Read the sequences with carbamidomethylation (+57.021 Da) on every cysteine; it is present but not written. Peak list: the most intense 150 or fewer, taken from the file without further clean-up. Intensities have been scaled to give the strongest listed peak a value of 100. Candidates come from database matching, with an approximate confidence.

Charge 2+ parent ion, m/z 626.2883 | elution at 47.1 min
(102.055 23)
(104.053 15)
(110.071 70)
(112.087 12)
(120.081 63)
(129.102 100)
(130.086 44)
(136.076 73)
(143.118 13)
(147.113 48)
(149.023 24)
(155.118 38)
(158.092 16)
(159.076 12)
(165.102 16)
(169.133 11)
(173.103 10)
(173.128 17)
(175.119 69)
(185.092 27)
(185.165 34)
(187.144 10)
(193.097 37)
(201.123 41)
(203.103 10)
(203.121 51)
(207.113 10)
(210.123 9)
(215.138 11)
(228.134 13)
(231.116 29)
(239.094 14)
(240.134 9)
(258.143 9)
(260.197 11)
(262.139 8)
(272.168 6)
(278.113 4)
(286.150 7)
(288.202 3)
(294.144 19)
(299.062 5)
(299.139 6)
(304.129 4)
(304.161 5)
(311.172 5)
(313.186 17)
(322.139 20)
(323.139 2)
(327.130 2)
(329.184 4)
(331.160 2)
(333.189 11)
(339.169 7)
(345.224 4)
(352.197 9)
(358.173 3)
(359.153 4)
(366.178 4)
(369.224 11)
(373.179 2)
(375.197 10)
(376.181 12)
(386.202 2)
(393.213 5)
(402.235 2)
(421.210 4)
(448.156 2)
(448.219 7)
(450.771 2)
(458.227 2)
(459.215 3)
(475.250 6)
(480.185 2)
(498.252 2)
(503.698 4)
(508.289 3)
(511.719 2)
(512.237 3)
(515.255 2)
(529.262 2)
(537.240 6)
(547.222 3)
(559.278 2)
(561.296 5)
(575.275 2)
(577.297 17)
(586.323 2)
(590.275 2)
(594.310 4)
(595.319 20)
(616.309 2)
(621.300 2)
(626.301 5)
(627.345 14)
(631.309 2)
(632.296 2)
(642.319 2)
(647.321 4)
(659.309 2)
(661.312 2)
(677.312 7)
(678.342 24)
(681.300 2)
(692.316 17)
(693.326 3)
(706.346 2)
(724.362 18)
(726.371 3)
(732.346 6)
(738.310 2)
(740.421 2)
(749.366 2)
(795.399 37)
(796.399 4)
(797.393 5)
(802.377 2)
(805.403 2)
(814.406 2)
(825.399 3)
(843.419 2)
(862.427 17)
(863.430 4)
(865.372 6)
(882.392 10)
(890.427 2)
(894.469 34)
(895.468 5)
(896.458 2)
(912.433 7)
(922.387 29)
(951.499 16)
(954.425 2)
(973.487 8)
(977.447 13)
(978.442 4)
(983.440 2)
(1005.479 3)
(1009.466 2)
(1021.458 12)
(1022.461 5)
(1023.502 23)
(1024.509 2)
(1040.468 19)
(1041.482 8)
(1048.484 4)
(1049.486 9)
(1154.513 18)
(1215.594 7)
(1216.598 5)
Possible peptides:
  VMVGGMSDVNDK - secure, 99%
Molecular formula: C50H86N14O19S2 | Mass error: -1.2 ppm | Share of listed intensity explained: 22% | Backbone bonds with an ion: 9 of 11 | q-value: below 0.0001 | Observed mass: 1250.562 Da | Stretches of unproven order: V1-M2, G5-M6
Annotated peaks:
104.053,imm M
129.102,y(1)-H2O
130.086,y(1)-NH3
147.113,y(1)
203.121,a(2)
231.116,b(2)
262.139,y(2)
358.173,y(3)-H2O
359.153,y(3)-NH3
376.181,y(3)
458.227,y(4)-NH3
475.250,y(4)
590.275,y(5)
677.312,y(6)
865.372,y(8)
922.387,y(9)
1021.458,y(10)
1022.461,y(10) 13C
Likely also present: TTANGIYCPPR (2+, m/z 625.30): y(1) 175.119, b(2) 203.103, y(3) 369.224, y(5) 692.316, y(6) 805.403, y(7) 862.427

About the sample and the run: Sample from Schistosoma mansoni. Sample details: material: male posterior third (back end); time: adult, 45 days after mouse infection; sex: male. Proteolysis: trypsin.